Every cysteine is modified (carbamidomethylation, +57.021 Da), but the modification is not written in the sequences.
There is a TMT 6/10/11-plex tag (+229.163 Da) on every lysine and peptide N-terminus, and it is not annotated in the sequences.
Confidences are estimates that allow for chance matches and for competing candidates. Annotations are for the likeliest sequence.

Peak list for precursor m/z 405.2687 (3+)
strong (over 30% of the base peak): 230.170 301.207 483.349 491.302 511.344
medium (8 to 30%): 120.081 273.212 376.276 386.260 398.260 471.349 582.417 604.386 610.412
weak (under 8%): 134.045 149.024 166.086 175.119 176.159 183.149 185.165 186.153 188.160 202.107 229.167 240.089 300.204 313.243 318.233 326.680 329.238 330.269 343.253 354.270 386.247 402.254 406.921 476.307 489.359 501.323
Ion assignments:
134.045	y1 +D
491.302	y2 +K
604.386	y3 +L
301.207	b1 +A
398.260	b2 +P
511.344	b3 +L
610.412	b4 +V
273.212	a1
483.349	a3
582.417	a4
471.349	internal LK
230.170	intact tag
Leading candidate: APLVLKD
Confidence: high
Calculated monoisotopic mass: 1212.7848 Da; Share of listed intensity explained: 76%; Bonds covered: 6 of 6; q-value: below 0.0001; Species: Mus musculus

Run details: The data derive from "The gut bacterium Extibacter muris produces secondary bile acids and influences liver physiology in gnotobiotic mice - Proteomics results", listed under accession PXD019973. Species: Mus musculus. Sample conditions: material: liver. Enzyme used for proteolysis: trypsin. Acquisition instrument: Q Exactive HF.